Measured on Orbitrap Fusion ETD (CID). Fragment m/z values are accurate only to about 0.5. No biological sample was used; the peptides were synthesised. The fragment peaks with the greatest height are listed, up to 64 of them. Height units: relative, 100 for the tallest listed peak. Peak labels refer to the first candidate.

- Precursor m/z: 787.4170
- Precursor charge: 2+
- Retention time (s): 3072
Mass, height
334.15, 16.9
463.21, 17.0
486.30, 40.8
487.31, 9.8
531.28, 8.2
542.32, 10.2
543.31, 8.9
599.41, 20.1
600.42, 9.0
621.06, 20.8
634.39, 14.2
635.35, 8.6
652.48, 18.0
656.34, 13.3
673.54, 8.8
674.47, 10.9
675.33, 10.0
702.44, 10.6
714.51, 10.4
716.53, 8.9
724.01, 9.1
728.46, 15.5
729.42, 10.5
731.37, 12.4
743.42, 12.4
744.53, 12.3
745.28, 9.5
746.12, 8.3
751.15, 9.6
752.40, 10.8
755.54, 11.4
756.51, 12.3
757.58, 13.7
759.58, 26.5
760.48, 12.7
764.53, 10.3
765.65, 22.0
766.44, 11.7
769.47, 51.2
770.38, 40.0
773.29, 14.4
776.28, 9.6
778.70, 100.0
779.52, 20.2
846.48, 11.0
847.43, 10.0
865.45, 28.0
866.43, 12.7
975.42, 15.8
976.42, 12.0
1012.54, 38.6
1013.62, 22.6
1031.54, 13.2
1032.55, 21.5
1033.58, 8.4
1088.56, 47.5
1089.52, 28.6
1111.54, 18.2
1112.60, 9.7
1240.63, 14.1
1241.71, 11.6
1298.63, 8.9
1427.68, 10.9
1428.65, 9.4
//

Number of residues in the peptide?
Residues: 12.

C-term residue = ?
It is lysine (K).

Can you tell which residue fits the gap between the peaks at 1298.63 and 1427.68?
Subtraction gives 129.05, which matches the residue mass of glutamate (E) (129.04).

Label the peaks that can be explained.
y4 at 486.30, y5 at 599.41, y6 at 728.46, y7 at 865.45, y8 at 1012.54, y9 at 1111.54, y10 at 1240.63, y10^2 at 621.06, b2 at 334.15, b3 at 463.21, b6 at 846.48, b7 at 975.42, b8 at 1088.56, b10 at 1298.63, b11 at 1427.68, precursor-H2O^2 at 778.70, y4 iso1 at 487.31, y5 iso1 at 600.42, y7 iso1 at 866.43, b7 iso1 at 976.42, y8 iso1 at 1013.62, b8 iso1 at 1089.52, y9 iso1 at 1112.60, y10 iso1 at 1241.71, b11 iso1 at 1428.65

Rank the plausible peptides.
FWEVFHELPLEK, probable, 90%

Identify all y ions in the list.
y4, y5, y6, y7, y8, y9 and y10.

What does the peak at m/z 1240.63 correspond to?
At m/z 1240.63: y10, corresponding to the last 10 residues (EVFHELPLEK), charge 1+.

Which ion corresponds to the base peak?
Peak at m/z 778.70, assigned precursor-H2O^2: the whole peptide after loss of water.

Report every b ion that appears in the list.
b2, b3, b6, b7, b8, b10 and b11.